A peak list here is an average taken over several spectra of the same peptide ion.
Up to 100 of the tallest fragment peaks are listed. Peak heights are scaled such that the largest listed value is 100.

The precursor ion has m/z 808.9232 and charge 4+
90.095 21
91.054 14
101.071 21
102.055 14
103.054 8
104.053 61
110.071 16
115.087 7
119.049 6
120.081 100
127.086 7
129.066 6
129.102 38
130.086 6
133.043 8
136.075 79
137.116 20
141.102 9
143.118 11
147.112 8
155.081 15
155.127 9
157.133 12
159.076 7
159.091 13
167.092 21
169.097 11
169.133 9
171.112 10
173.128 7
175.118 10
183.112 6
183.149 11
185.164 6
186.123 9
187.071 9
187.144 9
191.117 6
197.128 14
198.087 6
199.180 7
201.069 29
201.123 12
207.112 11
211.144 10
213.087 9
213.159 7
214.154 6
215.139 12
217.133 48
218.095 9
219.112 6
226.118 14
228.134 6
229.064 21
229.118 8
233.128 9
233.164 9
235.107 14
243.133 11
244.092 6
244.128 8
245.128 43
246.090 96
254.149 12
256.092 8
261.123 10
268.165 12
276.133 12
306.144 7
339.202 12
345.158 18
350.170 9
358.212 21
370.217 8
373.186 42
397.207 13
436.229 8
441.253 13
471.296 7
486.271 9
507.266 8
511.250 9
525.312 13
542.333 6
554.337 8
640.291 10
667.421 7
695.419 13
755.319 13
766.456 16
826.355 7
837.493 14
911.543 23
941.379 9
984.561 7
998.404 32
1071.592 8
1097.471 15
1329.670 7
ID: MNVPFQLADSALDKLFLEESFAAGLHALKG
Confidence: good, 90%
Chemical formula: C148H230N36O43S
Theoretical neutral mass: 3231.6638 Da
Matched intensity: 33%
Bonds covered: 9 of 29
Source protein: Phosphoserine aminotransferase (serC, P23721)
Species: Escherichia coli
Marked peaks: 120.08 is Imm-F; 246.09 is b2; 104.05 is Imm-M; 373.19 is int. PFQ; 229.06 is b2-NH3; 101.07 is Imm-Q; 345.16 is b3; 110.07 is Imm-H; 766.46 is y8; 837.49 is y9; 102.06 is Imm-E; 525.31 is y5; 695.42 is y7; 486.27 is int. PFQL; 186.12 is y2-H2O; 218.10 is a2; 1071.59 is y11; 984.56 is y10; 1329.67 is y13; 306.14 is int. SFA

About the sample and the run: Sample species: Escherichia coli. Fragmentation mode: HCD.